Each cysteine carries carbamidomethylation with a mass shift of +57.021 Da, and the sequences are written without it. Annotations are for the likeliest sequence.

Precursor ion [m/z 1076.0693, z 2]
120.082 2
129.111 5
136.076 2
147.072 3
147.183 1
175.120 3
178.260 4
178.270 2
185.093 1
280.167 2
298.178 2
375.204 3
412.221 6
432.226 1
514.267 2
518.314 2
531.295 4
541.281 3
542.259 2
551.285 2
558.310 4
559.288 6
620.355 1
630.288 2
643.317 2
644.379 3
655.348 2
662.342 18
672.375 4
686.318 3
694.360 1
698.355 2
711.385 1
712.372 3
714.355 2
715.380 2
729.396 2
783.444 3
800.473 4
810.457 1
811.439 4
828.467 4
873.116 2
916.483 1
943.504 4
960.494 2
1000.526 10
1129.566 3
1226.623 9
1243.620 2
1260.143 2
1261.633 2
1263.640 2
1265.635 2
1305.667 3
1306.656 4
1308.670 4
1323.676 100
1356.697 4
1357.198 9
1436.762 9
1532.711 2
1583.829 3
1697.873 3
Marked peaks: y1 +R at 175.120, y6 at 620.355, y9 +PPE at 943.504, y10 +G at 1000.526, y11 +E at 1129.566, y12 +P at 1226.623, y13 +P at 1323.676, y13++ at 662.342, y14 +L at 1436.762, y15 +F at 1583.829, y16 +N at 1697.873, b7 at 715.380, b8 +L at 828.467, y13-NH3 at 1306.656, b6-NH3 at 551.285, b7-NH3 at 698.355, b8-H2O at 810.457, b8-NH3 at 811.439, a8 at 800.473, int(PS) at 185.093, int(PSL-H2O) at 280.167, int(PSL) at 298.178, int(LNF) at 375.204, int(PSLN) at 412.221, int(PSLNF) at 559.288, int(PSLNFL) at 672.375, imm F at 120.082
Leading candidate: GVPSLNFLPPEGPPEVAFAGR (confident, 99%)
Elemental formula: C100H151N25O28
Error: +3.7 ppm
Matched intensity: 68%
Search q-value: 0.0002
From protein: Probable GTP-binding protein EngB (engB, Q2KD28)
Protein's organism: Rhizobium etli

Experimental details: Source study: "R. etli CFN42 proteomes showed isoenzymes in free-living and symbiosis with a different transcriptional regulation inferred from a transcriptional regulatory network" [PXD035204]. Taxon: Rhizobium etli CFN 42. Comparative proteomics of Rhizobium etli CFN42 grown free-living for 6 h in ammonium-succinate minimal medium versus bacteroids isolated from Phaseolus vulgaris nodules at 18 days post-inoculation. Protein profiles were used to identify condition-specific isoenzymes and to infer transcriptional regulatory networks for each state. Recorded for this sample: strain: CFN42; material: bacteroids from root nodules; setting: symbiosis with Phaseolus vulgaris; time: 18 days post-inoculation. The proteins underwent trypsin digestion. The mass spectrometer used was LTQ, with HCD as the fragmentation method.